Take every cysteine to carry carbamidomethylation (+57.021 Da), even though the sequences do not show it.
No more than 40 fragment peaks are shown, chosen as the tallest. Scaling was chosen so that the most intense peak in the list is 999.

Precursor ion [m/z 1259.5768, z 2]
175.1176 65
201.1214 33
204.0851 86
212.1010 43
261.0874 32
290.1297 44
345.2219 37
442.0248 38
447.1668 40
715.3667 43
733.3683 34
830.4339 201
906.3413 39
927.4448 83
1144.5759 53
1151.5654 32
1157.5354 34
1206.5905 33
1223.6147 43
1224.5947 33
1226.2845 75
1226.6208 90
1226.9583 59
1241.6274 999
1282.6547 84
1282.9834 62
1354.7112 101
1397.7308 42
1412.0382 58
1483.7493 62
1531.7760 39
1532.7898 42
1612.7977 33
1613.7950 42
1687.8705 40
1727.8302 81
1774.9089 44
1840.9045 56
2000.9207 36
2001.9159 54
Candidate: WMEACLDEELPPTTELEEGLR (0.99)
Modified residues: only the fixed ones | Precursor mass error: -0.5 ppm | Explained intensity: 60% | Bonds covered: 11 of 20 | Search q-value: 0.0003 | Precursor neutral mass: 2517.139 Da | Order not fixed by the main ion series: W1-E3, P12-E18, G19-L20
Identified fragments: y1 at 175.12, y3 at 345.22, y10 at 1144.58, y11 at 1241.63, y12 at 1354.71, y13 at 1483.75, y14 at 1612.80, y15 at 1727.83, y16 at 1840.90, y17 at 2000.92, b3 at 447.17, b7 at 906.34, y11-H2O at 1223.61, y11-NH3 at 1224.59, y13-H2O(2+) at 733.37, a2 at 290.13, int(ME) at 261.09, y14 M+1 at 1613.80, y17 M+1 at 2001.92

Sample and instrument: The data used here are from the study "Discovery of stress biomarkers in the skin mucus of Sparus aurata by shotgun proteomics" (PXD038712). Species of origin: Sparus aurata. Sample details: material: skin mucus; treatment: repeated net-handling. Digestion of the proteins employed trypsin. Measurements were performed with Q Exactive as the instrument.